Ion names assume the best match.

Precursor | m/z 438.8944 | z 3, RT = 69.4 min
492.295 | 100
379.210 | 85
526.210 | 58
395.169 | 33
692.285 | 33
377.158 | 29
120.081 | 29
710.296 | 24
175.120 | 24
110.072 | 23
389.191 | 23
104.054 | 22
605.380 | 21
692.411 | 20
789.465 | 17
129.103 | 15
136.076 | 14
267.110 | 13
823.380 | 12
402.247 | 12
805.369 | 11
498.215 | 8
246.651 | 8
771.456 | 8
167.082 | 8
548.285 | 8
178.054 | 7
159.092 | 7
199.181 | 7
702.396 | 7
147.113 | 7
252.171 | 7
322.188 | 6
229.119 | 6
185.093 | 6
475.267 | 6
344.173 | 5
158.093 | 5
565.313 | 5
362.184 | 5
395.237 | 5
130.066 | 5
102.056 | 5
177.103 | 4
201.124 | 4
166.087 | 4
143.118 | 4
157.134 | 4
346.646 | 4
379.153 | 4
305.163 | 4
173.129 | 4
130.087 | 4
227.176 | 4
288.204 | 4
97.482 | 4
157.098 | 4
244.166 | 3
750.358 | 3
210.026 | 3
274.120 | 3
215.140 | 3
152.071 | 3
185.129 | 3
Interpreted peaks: [(102.056, "Imm-E"), (104.054, "Imm-M"), (110.072, "Imm-H"), (120.081, "Imm-F"), (157.098, "internal PS-CO"), (158.093, "y1-NH3"), (167.082, "internal PS-H2O"), (173.129, "internal SI-CO"), (175.120, "y1"), (185.093, "internal PS"), (199.181, "internal IL-CO"), (201.124, "internal SI"), (227.176, "internal IL"), (246.651, "y4++"), (267.110, "b2"), (305.163, "y2-NH3"), (322.188, "y2"), (346.646, "b6-H2O++"), (362.184, "y3-NH3"), (377.158, "b3-H2O"), (379.210, "y3"), (395.169, "b3"), (395.237, "y7++"), (475.267, "y4-NH3"), (492.295, "y4"), (498.215, "a4"), (526.210, "b4"), (605.380, "y5"), (692.285, "b6-H2O"), (692.411, "y6"), (710.296, "b6"), (771.456, "y7-H2O"), (789.465, "y7"), (805.369, "b7-H2O"), (823.380, "b7")]
Likeliest peptide: HEQMPSILGFR (very high)
Modifications: none
Molecular formula: C58H91N17O16S
Calculated mass: 1313.6550 Da
Share of listed intensity explained: 78%
Residues whose order the peaks leave open: H1-E2

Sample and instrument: Protease for the digest: trypsin. Instrument and fragmentation method: Q Exactive, HCD.